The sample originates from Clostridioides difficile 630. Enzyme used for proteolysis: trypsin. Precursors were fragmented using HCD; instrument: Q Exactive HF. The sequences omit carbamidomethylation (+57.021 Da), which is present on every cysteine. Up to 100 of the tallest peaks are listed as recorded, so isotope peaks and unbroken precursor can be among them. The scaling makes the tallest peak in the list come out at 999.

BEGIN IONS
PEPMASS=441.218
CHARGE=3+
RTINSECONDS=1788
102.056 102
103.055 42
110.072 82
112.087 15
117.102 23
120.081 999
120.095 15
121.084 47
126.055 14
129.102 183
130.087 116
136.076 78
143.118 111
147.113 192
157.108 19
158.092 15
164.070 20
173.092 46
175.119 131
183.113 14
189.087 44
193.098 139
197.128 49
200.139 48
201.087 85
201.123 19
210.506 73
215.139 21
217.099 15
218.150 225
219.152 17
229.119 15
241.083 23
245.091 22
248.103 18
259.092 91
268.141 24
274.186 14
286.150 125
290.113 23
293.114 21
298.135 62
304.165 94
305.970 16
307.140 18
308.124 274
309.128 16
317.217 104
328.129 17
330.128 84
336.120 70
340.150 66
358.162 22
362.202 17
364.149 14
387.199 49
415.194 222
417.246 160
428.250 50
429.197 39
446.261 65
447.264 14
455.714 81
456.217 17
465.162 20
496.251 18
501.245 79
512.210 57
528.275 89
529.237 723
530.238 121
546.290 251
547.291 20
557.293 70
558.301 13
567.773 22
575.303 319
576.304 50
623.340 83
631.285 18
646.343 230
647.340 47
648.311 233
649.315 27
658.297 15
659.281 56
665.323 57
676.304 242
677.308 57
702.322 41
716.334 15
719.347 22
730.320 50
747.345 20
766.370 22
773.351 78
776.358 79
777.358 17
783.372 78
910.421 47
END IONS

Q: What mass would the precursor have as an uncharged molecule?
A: Computed: 1320.632 Da. Method: (m/z − 1.00728) × 3.

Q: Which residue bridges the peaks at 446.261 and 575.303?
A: With a residue mass of 129.043, glutamate (E) matches the gap of 129.042.

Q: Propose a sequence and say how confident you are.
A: REENFAEEVAK (confidence 0.99)

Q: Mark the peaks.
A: 102.06 -> imm(E), 112.09 -> imm(R-NH3), 120.08 -> imm(F), 121.08 -> imm(F) iso1, 129.10 -> y1-H2O, 130.09 -> y1-NH3, 147.11 -> y1, 173.09 -> int. AE-CO, 200.14 -> y2-H2O, 201.09 -> int. AE, 201.12 -> y2-NH3, 218.15 -> y2, 219.15 -> y2 iso1, 229.12 -> int. EV, 241.08 -> int. EE-H2O, 259.09 -> int. EE, 268.14 -> b2-H2O, 286.15 -> b2, 317.22 -> y3, 330.13 -> int. AEE, 340.15 -> int. EEV-H2O, 358.16 -> int. EEV, 387.20 -> a3, 415.19 -> b3, 428.25 -> y4-H2O, 429.20 -> int. AEEV, 446.26 -> y4, 447.26 -> y4 iso1, 501.25 -> a4, 512.21 -> b4-NH3, 529.24 -> b4, 530.24 -> b4 iso1, 557.29 -> y5-H2O, 558.30 -> y5-H2O iso1, 575.30 -> y5, 576.30 -> y5 iso1, 646.34 -> y6, 647.34 -> y6 iso1, 648.31 -> a5, 649.32 -> a5 iso1, 658.30 -> b5-H2O, 659.28 -> b5-NH3, 676.30 -> b5, 677.31 -> b5 iso1, 719.35 -> a6, 730.32 -> b6-NH3, 747.35 -> b6